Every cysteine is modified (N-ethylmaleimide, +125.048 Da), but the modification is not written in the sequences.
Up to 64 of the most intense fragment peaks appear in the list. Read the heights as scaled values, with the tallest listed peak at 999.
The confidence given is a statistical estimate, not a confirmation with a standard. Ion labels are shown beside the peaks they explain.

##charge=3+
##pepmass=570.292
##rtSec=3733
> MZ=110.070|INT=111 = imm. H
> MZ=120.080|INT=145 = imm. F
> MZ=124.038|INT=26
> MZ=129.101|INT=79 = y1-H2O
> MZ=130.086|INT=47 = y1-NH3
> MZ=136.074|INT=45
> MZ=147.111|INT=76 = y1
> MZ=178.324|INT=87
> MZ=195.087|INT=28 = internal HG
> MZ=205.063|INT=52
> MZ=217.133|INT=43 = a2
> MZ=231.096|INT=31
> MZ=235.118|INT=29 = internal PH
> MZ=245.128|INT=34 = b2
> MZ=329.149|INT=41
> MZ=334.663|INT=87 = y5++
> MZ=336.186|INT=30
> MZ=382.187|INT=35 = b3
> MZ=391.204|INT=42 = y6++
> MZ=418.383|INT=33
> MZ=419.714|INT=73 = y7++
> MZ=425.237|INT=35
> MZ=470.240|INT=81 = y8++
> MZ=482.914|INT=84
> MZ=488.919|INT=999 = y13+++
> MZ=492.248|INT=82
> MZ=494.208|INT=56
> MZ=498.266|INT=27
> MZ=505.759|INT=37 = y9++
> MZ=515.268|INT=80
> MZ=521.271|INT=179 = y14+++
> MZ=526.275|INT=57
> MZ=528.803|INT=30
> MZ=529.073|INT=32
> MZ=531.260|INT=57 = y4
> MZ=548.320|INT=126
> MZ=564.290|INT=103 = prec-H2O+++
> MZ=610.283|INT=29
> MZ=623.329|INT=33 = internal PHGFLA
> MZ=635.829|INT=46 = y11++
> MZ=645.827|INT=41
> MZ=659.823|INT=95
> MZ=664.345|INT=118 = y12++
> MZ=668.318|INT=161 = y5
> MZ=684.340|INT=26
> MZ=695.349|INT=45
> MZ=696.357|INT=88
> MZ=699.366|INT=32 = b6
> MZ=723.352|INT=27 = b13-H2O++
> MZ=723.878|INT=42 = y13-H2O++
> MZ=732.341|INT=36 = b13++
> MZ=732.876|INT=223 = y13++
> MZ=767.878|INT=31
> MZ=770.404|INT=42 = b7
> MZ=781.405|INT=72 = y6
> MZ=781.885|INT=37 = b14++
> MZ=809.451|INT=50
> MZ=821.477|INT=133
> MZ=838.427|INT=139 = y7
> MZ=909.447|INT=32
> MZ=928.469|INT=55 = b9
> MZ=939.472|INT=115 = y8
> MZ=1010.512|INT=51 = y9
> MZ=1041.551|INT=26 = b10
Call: FPHGFLATGLHCGVK (secure, 99%)
Modifications: only the fixed ones; Intensity explained: 70%; Precursor neutral mass: 1707.854 Da

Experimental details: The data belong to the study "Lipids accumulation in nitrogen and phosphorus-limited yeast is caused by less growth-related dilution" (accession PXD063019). The study's record names Yarrowia lipolytica and Rhodotorula toruloides. Recorded for this sample: strain: IFO0880; material: cells; method: label-free data-dependent acquisition, Orbitrap Fusion Lumos. The sample was digested using trypsin. Fragmented by HCD.